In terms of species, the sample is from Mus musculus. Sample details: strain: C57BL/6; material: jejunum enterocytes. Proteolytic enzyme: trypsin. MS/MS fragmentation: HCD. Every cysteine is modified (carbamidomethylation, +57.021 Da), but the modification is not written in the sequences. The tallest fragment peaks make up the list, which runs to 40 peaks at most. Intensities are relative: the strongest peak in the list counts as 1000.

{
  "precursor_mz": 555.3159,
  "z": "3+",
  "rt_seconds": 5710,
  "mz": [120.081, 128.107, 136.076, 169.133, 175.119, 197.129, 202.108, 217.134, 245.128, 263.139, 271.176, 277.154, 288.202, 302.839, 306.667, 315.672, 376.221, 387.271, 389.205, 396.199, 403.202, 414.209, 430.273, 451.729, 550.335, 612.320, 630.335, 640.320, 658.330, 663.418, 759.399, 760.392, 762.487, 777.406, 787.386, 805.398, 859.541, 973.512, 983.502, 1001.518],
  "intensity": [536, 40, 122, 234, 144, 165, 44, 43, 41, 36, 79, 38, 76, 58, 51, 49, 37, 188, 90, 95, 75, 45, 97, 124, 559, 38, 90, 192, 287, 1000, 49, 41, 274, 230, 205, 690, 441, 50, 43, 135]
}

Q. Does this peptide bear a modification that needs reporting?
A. No, there is none to report.

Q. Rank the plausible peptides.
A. EQRPFFPVLYVIR (confident)

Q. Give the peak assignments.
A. 120.081 imm. F, 136.076 imm. Y, 169.133 internal PV-CO, 175.119 y_1, 197.129 internal PV, 217.134 internal PF-CO, 245.128 internal PF, 263.139 internal YV, 271.176 y_2-NH3, 277.154 internal LY, 288.202 y_2, 376.221 internal VLY, 387.271 y_3, 396.199 b_3-H2O, 403.202 b_6++, 414.209 b_3, 430.273 y_7++, 451.729 b_7++, 550.335 y_4, 630.335 b_10-H2O++, 640.320 b_5-H2O, 658.330 b_5, 663.418 y_5, 762.487 y_6, 777.406 a_6, 787.386 b_6-H2O, 805.398 b_6, 859.541 y_7, 983.502 b_8-H2O, 1001.518 b_8

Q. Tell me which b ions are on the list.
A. b3, b5, b6, b7 and b8.

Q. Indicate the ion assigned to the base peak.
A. That's y_5 at m/z 663.418, in other words the last 5 residues (LYVIR), charge 1+.